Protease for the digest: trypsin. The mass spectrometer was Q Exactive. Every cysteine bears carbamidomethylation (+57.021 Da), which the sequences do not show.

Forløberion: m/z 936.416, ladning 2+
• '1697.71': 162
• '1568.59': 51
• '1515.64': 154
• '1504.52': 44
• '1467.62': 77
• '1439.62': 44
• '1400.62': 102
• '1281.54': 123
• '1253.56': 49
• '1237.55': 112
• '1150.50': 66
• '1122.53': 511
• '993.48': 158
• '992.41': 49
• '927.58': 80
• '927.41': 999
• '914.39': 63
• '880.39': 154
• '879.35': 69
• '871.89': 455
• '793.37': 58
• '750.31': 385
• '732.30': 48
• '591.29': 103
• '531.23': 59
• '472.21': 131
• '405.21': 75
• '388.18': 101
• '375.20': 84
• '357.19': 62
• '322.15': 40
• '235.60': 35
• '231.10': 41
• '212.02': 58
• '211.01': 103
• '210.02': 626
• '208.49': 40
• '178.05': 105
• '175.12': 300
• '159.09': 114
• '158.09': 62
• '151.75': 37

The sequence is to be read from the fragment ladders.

For precursor m/z 936.416 and charge 2+: neutral mass 1870.817 Da.

For the y series, read from the C-terminus and start from water plus a proton (19.018):
y1 175.12: +156.10 = R
y3 405.21: +230.09 = maybe E + T, or M + V; order not shown
y4 591.29: +186.08 = W
y6 793.37: +202.08 = maybe A + M, or T + T; order not shown
y7 880.39: +87.02 = S
y8 993.48: +113.09 = L/I
y9 1122.53: +129.05 = E
y10 1237.55: +115.02 = D
y11 1400.62: +163.07 = Y
y12 1515.64: +115.02 = D
MH+ - last y ion: 356.18 = a gap of unknown composition

b series, N-terminal end first, starting from the mass of a proton (1.007):
b ion 357.19: +356.18 = a gap of unknown composition
b ion 472.21: +115.02 = D
b ion 750.31: +278.10 = maybe D + Y, or F + M; order not shown
b ion 879.35: +129.04 = E
b ion 1150.50: +271.15 = a gap of unknown composition
b ion 1281.54: +131.04 = M
b ion 1467.62: +186.08 = W
b ion 1697.71: +230.09 = maybe E + T, or M + V; order not shown
Step from the final b ion to the whole peptide (MH+ - H2O): 156.10 = R

Between the cleavages of b 1150.50 and y 793.37, by the precursor mass: 71.04 = A

Result: <gap 356.18>DYDELSAMW<gap 230.09>R, incomplete where a mass is shown. Leu and Ile weigh the same, so both are written L.

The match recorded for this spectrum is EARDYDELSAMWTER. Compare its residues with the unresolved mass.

356.18: EAR, 356.181 by calculation
230.09: TE, 230.090 by calculation
Total: 1870.816 Da calculated, 1870.817 Da from the precursor.

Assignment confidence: 99%
Labelled peaks: 175.12 (y1+); 405.21 (y3+); 591.29 (y4+); 793.37 (y6+); 880.39 (y7+); 993.48 (y8+); 1122.53 (y9+); 1237.55 (y10+); 1400.62 (y11+); 1515.64 (y12+); 871.89 (y14++); 357.19 (b3+); 472.21 (b4+); 750.31 (b6+); 879.35 (b7+); 1150.50 (b10+); 1281.54 (b11+); 1467.62 (b12+); 1697.71 (b14+); 158.09 (y1-NH3+); 388.18 (y3-NH3+); 732.30 (b6-H2O+); 531.23 (b9-H2O++); 1439.62 (a12+); 927.41 (precursor-H2O++); 231.10 (int. TE); 159.09 (imm(W))